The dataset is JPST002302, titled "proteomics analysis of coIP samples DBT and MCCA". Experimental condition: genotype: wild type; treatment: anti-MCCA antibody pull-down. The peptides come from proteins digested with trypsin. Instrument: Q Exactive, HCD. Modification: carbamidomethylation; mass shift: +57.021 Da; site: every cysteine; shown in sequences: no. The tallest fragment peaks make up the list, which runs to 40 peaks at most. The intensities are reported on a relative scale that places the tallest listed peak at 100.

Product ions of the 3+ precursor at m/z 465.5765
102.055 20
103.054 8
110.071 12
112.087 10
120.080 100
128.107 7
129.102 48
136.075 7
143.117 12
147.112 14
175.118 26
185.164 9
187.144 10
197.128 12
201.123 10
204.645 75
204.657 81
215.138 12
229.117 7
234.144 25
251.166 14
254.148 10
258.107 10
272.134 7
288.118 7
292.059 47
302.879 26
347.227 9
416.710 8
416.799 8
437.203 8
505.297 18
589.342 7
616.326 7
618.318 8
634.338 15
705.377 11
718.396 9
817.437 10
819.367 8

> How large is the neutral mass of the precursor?
It is 1393.708 Da, since (m/z − 1.00728) × 3 gives that value.

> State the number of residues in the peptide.
13 residues in total.

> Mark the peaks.
y1 +K 147.112 | y2 +S 234.144 | y3 +I 347.227 | y5 +GT 505.297 | y6 +E 634.338 | y7 +A 705.377 | b2 +QE 258.107 | y1-H2O 129.102 | y6-H2O 616.326 | int EGT 288.118 | Imm-E 102.055 | Imm-F 120.080

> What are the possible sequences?
- QEITAFAEGTISK (confidence 99%)

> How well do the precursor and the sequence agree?
The expected m/z is 465.5769, making the error -0.9 ppm.